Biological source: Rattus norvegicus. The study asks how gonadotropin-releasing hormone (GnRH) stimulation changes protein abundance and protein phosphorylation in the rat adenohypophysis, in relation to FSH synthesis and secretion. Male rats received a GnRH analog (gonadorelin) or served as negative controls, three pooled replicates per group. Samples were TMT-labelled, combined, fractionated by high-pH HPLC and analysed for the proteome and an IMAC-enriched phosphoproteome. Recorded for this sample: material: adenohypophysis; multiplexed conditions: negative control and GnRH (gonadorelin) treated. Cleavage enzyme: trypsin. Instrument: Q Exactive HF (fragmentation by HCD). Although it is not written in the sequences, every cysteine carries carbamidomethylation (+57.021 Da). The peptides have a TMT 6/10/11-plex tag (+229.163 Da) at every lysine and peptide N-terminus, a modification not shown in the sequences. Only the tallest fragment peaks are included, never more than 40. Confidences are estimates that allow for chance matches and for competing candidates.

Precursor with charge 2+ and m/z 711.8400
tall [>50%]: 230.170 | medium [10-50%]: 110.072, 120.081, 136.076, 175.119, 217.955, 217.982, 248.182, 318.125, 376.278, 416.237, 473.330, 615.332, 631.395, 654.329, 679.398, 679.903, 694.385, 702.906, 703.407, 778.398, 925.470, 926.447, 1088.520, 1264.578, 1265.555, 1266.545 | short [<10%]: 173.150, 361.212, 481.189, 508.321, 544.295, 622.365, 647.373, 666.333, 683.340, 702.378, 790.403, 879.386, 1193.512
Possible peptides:
  GEQAYFYCR (high, 99%)
Modified residues: only the fixed ones
Calculated mass: 1421.6601 Da
Share of listed intensity explained: 42%
Cleavages seen: 7 of 8
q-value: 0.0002
From protein: DEFB24 (Defb24, Q32ZG8)
Residues: 41-49
Species: Rattus norvegicus
Observed mass: 1421.665 Da
Residues the ladder does not order: G1-E2
Matched peaks: 120.081 (immonium F) | 136.076 (immonium Y) | 175.119 (y1) | 230.170 (cleaved tag) | 318.125 (y2-NH3) | 416.237 (b2) | 481.189 (y3-NH3) | 544.295 (b3) | 615.332 (b4) | 778.398 (b5) | 879.386 (y6) | 925.470 (b6) | 1088.520 (b7)